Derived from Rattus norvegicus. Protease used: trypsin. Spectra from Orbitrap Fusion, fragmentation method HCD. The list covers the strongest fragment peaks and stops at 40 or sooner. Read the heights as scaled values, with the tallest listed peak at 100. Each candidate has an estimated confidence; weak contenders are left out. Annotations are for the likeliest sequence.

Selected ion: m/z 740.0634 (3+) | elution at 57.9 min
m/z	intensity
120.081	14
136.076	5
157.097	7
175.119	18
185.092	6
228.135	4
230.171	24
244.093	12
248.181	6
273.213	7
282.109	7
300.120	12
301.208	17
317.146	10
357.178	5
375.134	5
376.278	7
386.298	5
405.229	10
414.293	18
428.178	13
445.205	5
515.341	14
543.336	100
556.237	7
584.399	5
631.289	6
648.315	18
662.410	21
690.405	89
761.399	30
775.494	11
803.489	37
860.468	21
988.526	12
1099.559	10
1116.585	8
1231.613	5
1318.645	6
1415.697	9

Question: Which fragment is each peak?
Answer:
175.119	y(1) +R
405.229	y(3) +MV
648.315	y(5) +NE
761.399	y(6) +I
860.468	y(7) +V
988.526	y(8) +Q
1116.585	y(9) +Q
1231.613	y(10) +D
1318.645	y(11) +S
1415.697	y(12) +P
301.208	b(1) +(+229.16)-A
414.293	b(2) +L
543.336	b(3) +E
690.405	b(4) +F
803.489	b(5) +I
631.289	y(5)-NH3
1099.559	y(9)-NH3
273.213	a(1)
386.298	a(2)
515.341	a(3)
662.410	a(4)
775.494	a(5)
157.097	int. PS-CO
185.092	int. PS
228.135	int. QV
244.093	int. DQ
282.109	int. PSD-H2O
300.120	int. PSD
357.178	int. INE
375.134	int. NEM
428.178	int. PSDQ
556.237	int. PSDQQ
120.081	imm. F
230.171	whole tag

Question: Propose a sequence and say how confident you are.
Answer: (+229.16)-ALEFIPSDQQVINEMVR
Assignment confidence: 0.99

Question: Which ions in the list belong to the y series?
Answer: y1, y3, y5, y6, y7, y8, y9, y10, y11 and y12.

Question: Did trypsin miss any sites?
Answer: No.

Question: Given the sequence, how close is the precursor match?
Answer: Theoretical m/z = 740.0628, thus error = +0.8 ppm.

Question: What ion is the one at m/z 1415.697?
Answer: It is y(12) at m/z 1415.697: the last 12 residues (PSDQQVINEMVR), charge 1+.